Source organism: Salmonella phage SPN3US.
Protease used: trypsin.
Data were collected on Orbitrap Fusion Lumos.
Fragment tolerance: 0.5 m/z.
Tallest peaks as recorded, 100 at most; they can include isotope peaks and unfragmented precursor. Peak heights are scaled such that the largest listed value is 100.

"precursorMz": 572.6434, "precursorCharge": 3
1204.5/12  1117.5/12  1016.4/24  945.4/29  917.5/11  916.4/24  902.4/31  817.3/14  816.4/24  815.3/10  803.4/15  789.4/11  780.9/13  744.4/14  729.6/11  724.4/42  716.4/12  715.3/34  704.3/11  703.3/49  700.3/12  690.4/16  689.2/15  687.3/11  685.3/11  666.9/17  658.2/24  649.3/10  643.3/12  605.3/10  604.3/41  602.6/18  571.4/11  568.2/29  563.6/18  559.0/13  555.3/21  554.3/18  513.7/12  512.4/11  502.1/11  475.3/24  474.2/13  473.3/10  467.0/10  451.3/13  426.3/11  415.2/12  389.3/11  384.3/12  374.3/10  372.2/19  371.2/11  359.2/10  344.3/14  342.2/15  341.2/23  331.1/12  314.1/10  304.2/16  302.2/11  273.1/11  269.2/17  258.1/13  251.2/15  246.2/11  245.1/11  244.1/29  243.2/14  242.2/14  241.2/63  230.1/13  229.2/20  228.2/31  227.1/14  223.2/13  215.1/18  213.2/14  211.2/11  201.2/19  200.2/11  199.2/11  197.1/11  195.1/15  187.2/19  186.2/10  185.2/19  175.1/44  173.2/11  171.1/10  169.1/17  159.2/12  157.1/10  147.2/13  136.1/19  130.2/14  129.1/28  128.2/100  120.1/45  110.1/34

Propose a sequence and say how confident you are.
(ac)-LIDQSTAEIVETAKR (high, 85%); alternatively anything else (very low, 15%)

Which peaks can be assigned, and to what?
a1 (128.2), a2 (241.2), y6 (703.3), y1 (175.1), y13++ (724.4), y5 (604.3), y13-H2O++ (715.3), y8 (945.4), y7 (816.4), y4 (475.3), y9 (1016.4), y12++ (666.9), b2 (269.2), y7 isotope (817.3), y14++ (780.9), y11 (1204.5), b6 (700.3), y10 (1117.5), y6 isotope (704.3), y6-H2O (685.3), y3 (374.3), y5 isotope (605.3), y8++ (473.3), y1-H2O (157.1)

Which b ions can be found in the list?
b2 and b6.

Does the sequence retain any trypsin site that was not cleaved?
Count: 1. Location: after K14.

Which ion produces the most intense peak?
Ion a1 is the peak at m/z 128.2: the first residue (L), charge 1+, minus CO.